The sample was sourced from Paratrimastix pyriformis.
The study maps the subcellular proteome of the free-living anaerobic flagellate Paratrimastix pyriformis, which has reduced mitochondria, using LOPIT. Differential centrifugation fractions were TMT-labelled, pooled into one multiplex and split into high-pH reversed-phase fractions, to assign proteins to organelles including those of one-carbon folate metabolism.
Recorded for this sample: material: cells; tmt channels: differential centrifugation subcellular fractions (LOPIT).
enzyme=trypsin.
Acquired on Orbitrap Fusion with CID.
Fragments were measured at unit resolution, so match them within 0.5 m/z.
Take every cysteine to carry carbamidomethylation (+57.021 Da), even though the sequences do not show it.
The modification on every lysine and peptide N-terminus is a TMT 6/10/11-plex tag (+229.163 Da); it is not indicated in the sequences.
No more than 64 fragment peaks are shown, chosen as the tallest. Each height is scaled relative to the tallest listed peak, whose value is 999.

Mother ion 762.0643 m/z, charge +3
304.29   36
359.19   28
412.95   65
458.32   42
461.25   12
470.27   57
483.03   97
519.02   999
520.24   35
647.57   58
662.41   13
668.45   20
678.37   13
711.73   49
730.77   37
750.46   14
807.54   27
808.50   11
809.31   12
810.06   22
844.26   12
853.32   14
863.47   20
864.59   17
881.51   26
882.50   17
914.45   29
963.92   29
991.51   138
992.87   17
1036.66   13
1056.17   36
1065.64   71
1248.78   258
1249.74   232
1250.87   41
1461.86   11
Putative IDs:
* EVPLRPN[+0.9840]GAEQPVSFEER | very high
Modifications: deamidation on N7
Chemical formula: C97[13C]4H159N26[15N]O33
Mass error: +0.5 ppm
Share of listed intensity explained: 81%
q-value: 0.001
Protein: E3 ubiquitin-protein ligase HERC2 (PAPYR_6903, A0ABQ8UH86)
Species: Paratrimastix pyriformis
Fragment assignments: 519.02 b7^2+ | 1248.78 y11 | 1249.74 y11 13C | 991.51 y8 | 1065.64 a8 | 412.95 b5^2+ | 647.57 b10^2+ | 711.73 b11^2+ | 458.32 b2 | 730.77 y13^2+ | 304.29 y2 | 914.45 y16^2+ | 359.19 b1 | 807.54 b5-17 | 668.45 b4 | 863.47 y7 | 1036.66 b7 | 808.50 b5-17 13C